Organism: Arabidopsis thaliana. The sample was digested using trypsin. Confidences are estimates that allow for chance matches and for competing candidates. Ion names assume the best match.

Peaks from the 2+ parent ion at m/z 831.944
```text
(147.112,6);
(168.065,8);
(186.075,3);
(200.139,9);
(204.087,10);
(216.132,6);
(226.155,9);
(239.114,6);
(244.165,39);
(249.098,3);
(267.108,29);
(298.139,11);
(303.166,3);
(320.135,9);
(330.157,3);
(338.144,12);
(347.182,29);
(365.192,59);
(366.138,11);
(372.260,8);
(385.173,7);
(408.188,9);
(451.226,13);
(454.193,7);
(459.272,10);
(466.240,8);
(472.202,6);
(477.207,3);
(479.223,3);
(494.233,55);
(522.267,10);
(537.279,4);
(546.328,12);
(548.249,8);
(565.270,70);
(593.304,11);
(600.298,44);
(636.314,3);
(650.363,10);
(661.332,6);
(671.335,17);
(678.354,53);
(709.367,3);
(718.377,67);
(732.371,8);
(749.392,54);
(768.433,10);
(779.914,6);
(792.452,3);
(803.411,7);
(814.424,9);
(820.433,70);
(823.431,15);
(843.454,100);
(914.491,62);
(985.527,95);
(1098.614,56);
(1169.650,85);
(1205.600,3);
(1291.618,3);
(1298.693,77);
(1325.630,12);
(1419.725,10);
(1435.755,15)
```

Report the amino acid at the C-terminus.
It is lysine (K).

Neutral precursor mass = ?
First m/z − 1.00728, then × 2: 1661.873 Da.

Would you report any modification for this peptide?
No, none.

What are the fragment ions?
| m/z | ion |
|---|---|
| 147.112 | y(1) |
| 200.139 | a(2) |
| 216.132 | internal-SK |
| 226.155 | y(2)-H2O |
| 239.114 | internal-HE-CO |
| 244.165 | y(2) |
| 249.098 | internal-HE-H2O |
| 267.108 | internal-HE |
| 298.139 | internal-PAE |
| 303.166 | internal-SSK |
| 320.135 | internal-HEA-H2O |
| 338.144 | internal-HEA |
| 347.182 | b(3)-H2O |
| 365.192 | b(3) |
| 372.260 | y(3) |
| 385.173 | internal-PAES |
| 451.226 | internal-LHEA |
| 466.240 | a(4) |
| 472.202 | internal-PAESS |
| 477.207 | b(4)-NH3 |
| 494.233 | b(4) |
| 537.279 | a(5) |
| 546.328 | y(5) |
| 548.249 | b(5)-NH3 |
| 565.270 | b(5) |
| 600.298 | internal-PAESSK |
| 650.363 | a(6) |
| 661.332 | b(6)-NH3 |
| 678.354 | b(6) |
| 709.367 | y(14)-H2O²⁺ |
| 718.377 | y(14)²⁺ |
| 732.371 | b(7)-NH3 |
| 749.392 | b(7) |
| 820.433 | b(8) |
| 823.431 | p-NH3²⁺ |
| 843.454 | y(8) |
| 914.491 | y(9) |
| 985.527 | y(10) |
| 1098.614 | y(11) |
| 1169.650 | y(12) |
| 1291.618 | b(13) |
| 1298.693 | y(13) |
| 1419.725 | b(14) |
| 1435.755 | y(14) |

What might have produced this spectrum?
1. NLHEALAAPAESSKPK, probability 0.99

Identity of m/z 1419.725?
Ion b(14) is the peak at m/z 1419.725: the first 14 residues (NLHEALAAPAESSK), charge 1+.